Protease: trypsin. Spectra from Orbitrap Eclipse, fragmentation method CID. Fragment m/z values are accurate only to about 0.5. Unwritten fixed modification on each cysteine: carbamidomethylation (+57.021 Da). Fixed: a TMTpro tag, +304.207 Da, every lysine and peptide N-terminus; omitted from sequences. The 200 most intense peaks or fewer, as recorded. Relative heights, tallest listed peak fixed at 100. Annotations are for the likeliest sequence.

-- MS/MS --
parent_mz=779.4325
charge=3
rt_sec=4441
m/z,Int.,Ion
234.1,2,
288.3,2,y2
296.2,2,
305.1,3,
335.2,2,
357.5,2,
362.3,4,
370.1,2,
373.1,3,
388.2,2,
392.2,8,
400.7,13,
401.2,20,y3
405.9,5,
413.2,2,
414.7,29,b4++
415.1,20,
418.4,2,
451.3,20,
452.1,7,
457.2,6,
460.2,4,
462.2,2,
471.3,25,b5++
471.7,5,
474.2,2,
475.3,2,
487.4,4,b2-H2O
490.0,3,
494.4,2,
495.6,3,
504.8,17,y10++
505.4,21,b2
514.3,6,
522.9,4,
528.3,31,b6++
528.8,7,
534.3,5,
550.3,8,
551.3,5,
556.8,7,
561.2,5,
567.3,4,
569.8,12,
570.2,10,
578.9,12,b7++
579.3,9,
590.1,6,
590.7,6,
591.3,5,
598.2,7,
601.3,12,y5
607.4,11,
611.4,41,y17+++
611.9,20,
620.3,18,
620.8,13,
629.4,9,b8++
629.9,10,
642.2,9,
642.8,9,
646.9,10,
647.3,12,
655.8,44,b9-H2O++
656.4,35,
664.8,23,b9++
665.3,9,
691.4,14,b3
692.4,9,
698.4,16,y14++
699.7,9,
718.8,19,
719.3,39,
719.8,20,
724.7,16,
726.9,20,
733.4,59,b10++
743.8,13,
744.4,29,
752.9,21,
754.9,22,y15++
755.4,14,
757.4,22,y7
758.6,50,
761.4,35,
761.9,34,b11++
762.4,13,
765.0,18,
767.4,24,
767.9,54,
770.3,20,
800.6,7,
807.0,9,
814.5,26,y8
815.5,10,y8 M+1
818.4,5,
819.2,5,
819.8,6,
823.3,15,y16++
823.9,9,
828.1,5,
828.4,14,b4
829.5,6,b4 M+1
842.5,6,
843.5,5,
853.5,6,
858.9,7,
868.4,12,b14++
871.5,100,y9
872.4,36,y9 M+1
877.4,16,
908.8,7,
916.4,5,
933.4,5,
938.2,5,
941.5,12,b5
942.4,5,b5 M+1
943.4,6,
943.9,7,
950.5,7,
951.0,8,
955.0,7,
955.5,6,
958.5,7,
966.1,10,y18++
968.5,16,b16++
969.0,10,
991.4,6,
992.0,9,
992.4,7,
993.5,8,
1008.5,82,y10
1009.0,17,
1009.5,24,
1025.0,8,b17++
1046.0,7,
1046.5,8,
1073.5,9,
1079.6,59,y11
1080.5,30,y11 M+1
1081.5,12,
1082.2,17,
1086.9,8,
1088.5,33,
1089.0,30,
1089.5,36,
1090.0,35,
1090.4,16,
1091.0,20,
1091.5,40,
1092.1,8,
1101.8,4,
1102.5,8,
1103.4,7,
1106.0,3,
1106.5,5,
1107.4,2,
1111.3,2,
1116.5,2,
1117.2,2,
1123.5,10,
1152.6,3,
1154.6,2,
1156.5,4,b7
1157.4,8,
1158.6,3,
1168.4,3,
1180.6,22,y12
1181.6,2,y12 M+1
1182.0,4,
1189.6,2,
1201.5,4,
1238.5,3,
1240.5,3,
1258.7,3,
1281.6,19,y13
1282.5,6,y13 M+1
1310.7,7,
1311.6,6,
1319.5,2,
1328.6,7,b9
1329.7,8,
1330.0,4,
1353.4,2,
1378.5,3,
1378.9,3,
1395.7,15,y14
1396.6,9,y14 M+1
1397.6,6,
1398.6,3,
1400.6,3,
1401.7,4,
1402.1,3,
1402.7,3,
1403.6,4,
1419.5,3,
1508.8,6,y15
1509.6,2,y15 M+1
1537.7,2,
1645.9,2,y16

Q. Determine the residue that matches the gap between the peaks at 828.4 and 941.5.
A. The gap comes to 113.1. The residue that fits is leucine or isoleucine (L/I), residue mass 113.1.

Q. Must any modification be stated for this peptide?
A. None to report.

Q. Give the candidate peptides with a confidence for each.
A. TVWHINTTAHGGGVAELLR [0.99]

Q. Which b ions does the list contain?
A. b2, b3, b4, b5, b6, b7, b8, b9, b10, b11, b14, b16 and b17.

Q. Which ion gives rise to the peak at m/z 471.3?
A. The ion observed at m/z 471.3 is b5++. It represents the first 5 residues (TVWHI), charge 2+.